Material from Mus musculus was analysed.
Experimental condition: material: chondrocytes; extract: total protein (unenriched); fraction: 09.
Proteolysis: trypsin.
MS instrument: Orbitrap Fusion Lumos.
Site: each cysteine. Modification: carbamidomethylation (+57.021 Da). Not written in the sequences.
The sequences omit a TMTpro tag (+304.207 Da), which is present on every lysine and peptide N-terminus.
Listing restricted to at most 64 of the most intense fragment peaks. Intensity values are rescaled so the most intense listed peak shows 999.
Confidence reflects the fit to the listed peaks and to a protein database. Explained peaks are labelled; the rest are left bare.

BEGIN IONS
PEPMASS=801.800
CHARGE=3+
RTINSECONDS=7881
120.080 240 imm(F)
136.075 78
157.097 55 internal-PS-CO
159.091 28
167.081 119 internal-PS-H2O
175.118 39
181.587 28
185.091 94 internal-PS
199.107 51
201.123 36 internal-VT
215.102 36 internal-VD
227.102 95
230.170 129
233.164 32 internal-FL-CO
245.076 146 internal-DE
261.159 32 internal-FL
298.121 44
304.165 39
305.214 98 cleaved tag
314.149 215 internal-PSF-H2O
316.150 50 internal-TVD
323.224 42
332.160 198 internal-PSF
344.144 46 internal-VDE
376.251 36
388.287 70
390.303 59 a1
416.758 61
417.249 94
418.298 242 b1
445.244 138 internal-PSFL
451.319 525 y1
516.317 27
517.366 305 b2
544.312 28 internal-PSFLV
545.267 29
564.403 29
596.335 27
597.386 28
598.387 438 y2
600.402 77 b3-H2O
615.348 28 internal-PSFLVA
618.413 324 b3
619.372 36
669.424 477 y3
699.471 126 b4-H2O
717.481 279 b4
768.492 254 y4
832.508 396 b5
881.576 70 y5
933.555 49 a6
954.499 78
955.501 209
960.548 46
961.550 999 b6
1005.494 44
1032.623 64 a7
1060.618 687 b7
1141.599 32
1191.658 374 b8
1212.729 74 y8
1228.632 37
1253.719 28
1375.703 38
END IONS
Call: LVTVDEVMPSFLVAFK (near certain, 99%)
Molecular formula: C101[13C]14H185N19[15N]4O29S
Bonds covered: 13 of 15
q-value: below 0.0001
From protein: Octanoyl-[acyl-carrier-protein]:protein N-octanoyltransferase LIPT2, mitochondrial (Lipt2, Q9D009)
Organism: Mus musculus
Neutral mass: 2402.378 Da
Residues the ladder does not order: P9-F11